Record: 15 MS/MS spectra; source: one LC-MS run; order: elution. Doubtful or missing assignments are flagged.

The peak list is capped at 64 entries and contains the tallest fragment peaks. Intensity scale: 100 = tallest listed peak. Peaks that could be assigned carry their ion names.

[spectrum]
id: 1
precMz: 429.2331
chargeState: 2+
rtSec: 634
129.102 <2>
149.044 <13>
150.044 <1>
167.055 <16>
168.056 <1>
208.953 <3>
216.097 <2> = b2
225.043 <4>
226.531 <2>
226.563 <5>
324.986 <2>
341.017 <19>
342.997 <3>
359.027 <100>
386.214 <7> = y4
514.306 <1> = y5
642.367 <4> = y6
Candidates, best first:
1) SQQKPGGR	90%
Elemental formula: C34H60N14O12 | Calculated monoisotopic mass: 856.4515 Da

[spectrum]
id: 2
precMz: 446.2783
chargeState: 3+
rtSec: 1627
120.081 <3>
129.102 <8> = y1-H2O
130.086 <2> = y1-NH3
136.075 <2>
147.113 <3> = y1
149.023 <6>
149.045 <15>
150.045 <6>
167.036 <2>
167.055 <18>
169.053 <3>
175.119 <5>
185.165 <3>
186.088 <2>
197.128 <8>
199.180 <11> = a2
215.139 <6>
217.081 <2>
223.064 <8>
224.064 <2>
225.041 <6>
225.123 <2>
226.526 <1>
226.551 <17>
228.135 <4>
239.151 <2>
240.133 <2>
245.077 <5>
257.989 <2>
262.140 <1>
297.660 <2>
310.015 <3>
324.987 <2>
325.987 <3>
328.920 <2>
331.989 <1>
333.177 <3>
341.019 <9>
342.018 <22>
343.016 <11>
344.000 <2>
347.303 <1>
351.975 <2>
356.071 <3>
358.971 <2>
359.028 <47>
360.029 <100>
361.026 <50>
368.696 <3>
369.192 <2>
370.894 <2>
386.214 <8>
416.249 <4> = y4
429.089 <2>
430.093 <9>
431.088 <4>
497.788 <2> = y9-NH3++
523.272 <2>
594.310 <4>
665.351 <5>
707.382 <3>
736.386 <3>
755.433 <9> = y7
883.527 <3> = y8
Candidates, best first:
1) LIVQKPLEPATK	90%
Elemental formula: C62H109N15O17 | Calculated monoisotopic mass: 1335.8126 Da
Probably co-isolated: ELDELAAAHPNR, charge 3, m/z 445.89; its peaks: y1 at 175.119 | y3 at 386.214 | y4 at 523.272 | y5 at 594.310 | y6 at 665.351 | y7 at 736.386

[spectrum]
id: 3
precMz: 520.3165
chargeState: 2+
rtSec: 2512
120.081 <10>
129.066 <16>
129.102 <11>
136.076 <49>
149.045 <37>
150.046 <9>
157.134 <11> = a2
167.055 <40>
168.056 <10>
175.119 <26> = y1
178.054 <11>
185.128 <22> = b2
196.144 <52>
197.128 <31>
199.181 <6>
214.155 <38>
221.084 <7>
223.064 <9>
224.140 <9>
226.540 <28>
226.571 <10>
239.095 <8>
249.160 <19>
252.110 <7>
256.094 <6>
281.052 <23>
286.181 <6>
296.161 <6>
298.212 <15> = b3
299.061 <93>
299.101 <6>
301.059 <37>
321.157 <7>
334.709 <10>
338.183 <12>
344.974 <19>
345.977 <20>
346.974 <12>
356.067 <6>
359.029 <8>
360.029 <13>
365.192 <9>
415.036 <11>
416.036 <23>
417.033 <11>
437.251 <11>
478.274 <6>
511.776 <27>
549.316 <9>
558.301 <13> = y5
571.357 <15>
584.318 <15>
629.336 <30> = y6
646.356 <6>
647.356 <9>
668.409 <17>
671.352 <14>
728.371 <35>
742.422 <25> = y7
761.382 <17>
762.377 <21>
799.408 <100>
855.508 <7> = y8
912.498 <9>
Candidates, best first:
1) ALILAATPNR	90%
Elemental formula: C46H82N14O13 | Calculated monoisotopic mass: 1038.6186 Da
Probably co-isolated: QIAGSFVYR, charge 2, m/z 520.78; its peaks: y2 at 338.183 | y3 at 437.251 | y4 at 584.318 | y5 at 671.352 | y6 at 728.371 | y7 at 799.408 | y8 at 912.498

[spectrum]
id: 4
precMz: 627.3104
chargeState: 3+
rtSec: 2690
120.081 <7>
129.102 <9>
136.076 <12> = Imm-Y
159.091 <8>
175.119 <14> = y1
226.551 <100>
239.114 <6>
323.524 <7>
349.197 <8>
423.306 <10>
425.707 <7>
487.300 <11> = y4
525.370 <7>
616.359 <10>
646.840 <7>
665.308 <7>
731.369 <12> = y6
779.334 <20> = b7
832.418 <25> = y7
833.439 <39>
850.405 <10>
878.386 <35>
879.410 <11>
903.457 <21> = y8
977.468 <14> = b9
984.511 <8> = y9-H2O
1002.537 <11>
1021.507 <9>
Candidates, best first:
1) DSGRAEYVVATDEQALR	90%
Elemental formula: C78H126N24O30 | Calculated monoisotopic mass: 1878.9072 Da

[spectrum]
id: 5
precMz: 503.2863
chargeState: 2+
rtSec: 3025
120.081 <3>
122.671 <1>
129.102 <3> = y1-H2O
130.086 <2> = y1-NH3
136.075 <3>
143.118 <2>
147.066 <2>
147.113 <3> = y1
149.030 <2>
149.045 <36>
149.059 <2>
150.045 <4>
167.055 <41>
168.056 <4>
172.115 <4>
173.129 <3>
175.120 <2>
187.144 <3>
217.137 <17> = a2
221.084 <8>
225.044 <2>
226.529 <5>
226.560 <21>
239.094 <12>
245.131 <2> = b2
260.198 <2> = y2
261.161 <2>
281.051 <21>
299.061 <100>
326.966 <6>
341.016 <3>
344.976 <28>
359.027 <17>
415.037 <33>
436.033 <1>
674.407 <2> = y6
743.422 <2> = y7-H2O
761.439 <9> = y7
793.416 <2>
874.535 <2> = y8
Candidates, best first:
1) MLSTELALK	90%
Elemental formula: C44H80N10O14S | Calculated monoisotopic mass: 1004.5576 Da

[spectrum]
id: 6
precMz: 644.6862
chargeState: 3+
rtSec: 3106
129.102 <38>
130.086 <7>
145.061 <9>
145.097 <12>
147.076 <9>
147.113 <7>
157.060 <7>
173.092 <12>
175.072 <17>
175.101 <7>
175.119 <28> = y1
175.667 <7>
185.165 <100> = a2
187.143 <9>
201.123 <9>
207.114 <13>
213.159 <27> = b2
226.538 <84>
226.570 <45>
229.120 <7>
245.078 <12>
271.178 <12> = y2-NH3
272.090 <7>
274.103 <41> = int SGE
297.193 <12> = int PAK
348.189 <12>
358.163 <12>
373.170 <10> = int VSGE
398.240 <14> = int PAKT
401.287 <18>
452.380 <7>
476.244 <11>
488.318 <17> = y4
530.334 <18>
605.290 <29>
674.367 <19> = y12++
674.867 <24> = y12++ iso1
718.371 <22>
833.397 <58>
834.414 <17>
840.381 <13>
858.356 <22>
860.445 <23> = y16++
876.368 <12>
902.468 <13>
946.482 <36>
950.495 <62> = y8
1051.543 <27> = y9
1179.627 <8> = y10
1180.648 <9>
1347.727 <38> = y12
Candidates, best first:
1) LVSGEVPAKTPSYDLSIR	90%
Elemental formula: C86H142N22O28 | Calculated monoisotopic mass: 1931.0364 Da

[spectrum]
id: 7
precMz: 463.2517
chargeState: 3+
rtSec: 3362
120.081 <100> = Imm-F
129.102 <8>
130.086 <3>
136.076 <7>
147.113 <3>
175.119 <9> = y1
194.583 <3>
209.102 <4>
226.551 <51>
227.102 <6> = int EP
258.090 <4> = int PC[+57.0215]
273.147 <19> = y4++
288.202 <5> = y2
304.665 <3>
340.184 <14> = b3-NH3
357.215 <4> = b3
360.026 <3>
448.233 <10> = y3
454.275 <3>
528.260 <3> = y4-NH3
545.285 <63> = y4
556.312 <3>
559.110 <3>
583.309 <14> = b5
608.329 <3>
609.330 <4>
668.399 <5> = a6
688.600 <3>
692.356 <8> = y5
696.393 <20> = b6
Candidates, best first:
1) KVEPELFPC[+57.0215]LR	99%
Elemental formula: C63H102N16O17S | Calculated monoisotopic mass: 1386.7330 Da

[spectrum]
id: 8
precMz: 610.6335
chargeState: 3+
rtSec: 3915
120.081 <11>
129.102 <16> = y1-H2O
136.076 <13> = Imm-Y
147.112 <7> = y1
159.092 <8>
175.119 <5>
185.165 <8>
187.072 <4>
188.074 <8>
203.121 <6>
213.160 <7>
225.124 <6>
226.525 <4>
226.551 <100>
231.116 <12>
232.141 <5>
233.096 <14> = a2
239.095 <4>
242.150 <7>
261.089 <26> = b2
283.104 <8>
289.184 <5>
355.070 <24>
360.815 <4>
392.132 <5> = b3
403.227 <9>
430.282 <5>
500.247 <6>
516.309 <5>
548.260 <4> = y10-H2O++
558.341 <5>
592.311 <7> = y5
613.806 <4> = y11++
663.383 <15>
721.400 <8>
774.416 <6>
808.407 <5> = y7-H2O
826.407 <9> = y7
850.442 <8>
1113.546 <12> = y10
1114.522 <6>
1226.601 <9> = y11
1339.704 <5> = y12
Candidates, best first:
1) MEMVILGTEYAGEMKK	99%
Elemental formula: C79H132N18O25S3 | Calculated monoisotopic mass: 1828.8773 Da

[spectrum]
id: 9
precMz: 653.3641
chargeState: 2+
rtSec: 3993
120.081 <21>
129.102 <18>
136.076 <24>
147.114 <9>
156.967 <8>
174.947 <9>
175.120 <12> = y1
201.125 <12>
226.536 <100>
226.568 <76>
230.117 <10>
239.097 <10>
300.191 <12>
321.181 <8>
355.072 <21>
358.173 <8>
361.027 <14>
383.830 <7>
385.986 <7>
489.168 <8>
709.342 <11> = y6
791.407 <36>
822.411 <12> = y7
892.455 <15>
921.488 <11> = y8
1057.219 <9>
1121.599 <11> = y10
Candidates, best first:
1) AISIVLNMTTSR	90%
Elemental formula: C55H100N16O18S | Calculated monoisotopic mass: 1304.7122 Da

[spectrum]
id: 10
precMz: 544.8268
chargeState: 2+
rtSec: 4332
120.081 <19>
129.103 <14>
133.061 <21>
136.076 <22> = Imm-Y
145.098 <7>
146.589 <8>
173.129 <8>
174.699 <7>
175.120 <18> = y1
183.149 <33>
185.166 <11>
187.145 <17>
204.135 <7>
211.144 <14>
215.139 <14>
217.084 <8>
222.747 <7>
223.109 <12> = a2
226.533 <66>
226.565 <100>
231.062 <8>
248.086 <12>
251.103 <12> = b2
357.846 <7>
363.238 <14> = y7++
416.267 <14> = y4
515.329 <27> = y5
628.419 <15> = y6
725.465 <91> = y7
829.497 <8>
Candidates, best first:
1) YSIPIVALGR	99%
Elemental formula: C51H85N13O13 | Calculated monoisotopic mass: 1087.6390 Da

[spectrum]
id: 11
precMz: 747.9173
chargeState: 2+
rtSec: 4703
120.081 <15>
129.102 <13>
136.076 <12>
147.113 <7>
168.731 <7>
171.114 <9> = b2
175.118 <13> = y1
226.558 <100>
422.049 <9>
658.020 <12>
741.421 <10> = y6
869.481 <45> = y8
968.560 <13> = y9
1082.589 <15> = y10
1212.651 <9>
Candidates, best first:
1) GLLENVGAEINPIR	90%
Elemental formula: C65H111N19O21 | Calculated monoisotopic mass: 1493.8202 Da

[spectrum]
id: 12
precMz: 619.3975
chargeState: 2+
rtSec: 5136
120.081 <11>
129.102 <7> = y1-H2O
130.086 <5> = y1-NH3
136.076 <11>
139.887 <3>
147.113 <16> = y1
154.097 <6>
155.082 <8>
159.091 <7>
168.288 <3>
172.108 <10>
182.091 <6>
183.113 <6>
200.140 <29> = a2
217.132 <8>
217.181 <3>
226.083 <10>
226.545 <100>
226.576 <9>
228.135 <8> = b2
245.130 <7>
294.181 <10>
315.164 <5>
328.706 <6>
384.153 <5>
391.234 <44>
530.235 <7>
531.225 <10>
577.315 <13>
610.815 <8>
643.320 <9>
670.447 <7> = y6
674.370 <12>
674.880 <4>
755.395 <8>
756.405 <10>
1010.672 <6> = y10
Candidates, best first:
1) NLGGLIPITVLK	90%
Elemental formula: C58H104N14O15 | Calculated monoisotopic mass: 1236.7806 Da

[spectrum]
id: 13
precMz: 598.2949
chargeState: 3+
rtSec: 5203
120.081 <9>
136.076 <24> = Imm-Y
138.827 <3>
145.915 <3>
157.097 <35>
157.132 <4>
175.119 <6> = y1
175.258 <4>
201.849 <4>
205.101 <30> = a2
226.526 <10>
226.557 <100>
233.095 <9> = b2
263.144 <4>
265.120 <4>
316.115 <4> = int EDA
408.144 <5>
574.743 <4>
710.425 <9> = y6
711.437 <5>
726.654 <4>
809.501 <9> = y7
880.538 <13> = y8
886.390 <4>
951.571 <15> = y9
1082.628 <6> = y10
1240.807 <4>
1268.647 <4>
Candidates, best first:
1) TMYEDAMAAVTAHLIR	90%
Elemental formula: C77H125N21O24S2 | Calculated monoisotopic mass: 1791.8648 Da

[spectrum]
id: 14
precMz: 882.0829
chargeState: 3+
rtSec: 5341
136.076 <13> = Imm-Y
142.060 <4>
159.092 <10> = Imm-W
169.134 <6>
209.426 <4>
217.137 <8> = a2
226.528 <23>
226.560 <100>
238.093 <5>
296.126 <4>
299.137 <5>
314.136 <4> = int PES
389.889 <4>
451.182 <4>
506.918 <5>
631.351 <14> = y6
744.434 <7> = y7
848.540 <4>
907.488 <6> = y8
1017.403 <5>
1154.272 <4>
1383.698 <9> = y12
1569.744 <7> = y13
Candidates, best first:
1) IMWSTDGHFWPESYYLGTVQAR	60%

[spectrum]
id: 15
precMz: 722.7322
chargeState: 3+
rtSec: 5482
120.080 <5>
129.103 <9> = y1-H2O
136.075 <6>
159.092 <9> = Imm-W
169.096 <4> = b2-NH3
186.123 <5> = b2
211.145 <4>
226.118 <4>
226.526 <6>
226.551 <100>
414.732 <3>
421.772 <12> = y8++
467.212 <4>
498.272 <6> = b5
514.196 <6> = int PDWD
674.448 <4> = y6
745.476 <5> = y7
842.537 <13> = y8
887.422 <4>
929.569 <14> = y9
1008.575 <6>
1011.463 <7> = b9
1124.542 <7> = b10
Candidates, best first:
1) GKSPQPDWDLISPALTVLTK	90%
Elemental formula: C99H160N24O30 | Calculated monoisotopic mass: 2165.1732 Da

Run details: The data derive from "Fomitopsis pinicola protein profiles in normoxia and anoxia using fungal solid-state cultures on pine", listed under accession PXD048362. Taxon: Fomitopsis pinicola. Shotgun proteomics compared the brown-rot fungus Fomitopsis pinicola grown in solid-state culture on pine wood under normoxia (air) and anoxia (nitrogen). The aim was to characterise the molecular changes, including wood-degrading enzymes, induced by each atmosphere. Proteins were cut into peptides with trypsin. Instrument for these spectra: Orbitrap Exploris 480.